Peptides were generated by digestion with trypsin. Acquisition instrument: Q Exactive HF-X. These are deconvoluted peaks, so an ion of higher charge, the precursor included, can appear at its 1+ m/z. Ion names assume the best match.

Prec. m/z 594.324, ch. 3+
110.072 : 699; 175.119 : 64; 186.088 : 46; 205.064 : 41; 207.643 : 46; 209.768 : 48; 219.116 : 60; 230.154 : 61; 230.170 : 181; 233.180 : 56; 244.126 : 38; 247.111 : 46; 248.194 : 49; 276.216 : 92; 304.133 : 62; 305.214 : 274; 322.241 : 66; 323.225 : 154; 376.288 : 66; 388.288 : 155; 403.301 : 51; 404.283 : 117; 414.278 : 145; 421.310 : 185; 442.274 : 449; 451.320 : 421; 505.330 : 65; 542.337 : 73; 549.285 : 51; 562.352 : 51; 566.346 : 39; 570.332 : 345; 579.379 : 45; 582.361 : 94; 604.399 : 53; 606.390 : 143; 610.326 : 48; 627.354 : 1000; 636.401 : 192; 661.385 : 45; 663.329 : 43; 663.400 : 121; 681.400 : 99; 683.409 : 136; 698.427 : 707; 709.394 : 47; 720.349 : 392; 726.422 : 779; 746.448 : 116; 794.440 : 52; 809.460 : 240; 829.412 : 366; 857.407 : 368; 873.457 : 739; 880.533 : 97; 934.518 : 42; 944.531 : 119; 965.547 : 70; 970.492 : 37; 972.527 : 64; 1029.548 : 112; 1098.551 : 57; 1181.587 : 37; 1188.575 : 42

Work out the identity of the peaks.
{"y1": 451.320, "y2": 582.361, "y3": 683.409, "b2": 549.285, "b4": 663.329, "b5": 720.349, "b6": 857.407, "b7": 970.492, "b8": 1098.551, "y4-NH3": 794.440, "b9-H2O": 1181.587, "a6": 829.412, "Imm-H": 110.072, "whole tag": 305.214}

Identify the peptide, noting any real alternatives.
[TMTpro]-EDGGGHIQTMK[TMTpro] (confidence 0.99)

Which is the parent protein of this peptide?
Multiple coagulation factor deficiency protein 2 isoform X1 (MCFD2, A0A9F2WCW2), residues 180 to 190.

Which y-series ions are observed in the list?
y1, y2 and y3.